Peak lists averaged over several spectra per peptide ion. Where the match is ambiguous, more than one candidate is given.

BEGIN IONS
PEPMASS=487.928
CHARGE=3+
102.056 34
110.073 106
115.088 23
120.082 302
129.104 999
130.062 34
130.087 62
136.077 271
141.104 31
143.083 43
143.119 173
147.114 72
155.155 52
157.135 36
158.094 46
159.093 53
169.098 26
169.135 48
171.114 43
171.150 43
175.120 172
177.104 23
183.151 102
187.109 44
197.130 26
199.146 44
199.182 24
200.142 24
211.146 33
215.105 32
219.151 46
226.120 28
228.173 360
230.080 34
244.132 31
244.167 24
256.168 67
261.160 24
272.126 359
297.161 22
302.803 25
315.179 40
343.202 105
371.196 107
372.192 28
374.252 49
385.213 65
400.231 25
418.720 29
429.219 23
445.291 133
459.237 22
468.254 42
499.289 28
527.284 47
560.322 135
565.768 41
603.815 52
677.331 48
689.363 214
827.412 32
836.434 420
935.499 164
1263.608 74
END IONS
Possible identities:
1. (+57.02)-VVGDVVFEDAAKR (0.60)
2. VVGD(+57.02)VVFEDAAKR (0.40)
Species: Escherichia coli
What each peak is, taking the likeliest candidate: 102.056 [imm E]; 115.088 [int. AA-28]; 120.082 [imm F]; 129.104 [a1]; 143.083 [int. AA]; 158.094 [y1-17]; 171.150 [int. VV-28]; 175.120 [y1]; 187.109 [int. DV-28]; 199.146 [int. VV]; 200.142 [int. AK]; 215.105 [int. DV]; 228.173 [a2]; 256.168 [b2]; 272.126 [int. VGD]; 371.196 [int. VGDV]; 374.252 [y3]; 418.720 [y7^2]; 445.291 [y4]; 468.254 [y8^2]; 499.289 [a5]; 527.284 [b5]; 560.322 [y5]; 603.815 [y11^2]; 689.363 [y6]; 836.434 [y7]; 935.499 [y8]

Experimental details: Species: Escherichia coli. The peptide ions were fragmented by HCD.